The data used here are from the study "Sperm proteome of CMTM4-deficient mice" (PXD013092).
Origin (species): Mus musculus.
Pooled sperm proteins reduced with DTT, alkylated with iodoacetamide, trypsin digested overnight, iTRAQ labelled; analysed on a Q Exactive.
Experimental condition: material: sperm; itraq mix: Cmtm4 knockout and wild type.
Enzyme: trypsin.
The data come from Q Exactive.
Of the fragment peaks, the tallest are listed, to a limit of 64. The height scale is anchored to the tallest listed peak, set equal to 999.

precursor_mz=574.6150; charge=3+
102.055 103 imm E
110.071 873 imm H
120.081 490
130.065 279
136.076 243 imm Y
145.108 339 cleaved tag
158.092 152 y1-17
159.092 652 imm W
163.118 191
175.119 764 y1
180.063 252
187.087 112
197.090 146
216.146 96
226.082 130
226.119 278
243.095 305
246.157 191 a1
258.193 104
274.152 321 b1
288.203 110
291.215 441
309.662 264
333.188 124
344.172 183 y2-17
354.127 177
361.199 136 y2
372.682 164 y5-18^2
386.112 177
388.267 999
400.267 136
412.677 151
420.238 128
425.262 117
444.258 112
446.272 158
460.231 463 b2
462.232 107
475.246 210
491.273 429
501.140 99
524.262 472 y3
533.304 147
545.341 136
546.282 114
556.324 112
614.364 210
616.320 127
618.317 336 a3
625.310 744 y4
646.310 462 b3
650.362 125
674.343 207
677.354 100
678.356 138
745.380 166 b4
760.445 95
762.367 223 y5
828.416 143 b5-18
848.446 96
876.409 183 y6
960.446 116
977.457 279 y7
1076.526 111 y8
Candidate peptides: {"(itraq4)-EWWVTNHTYWR": "99%"}
Mass error: -0.0 ppm; Explained intensity: 49%; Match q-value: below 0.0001; Protein match: Oxysterol-binding protein (Osbpl7, A2A716); Protein's organism: Mus musculus; Order not shown by the fragments: none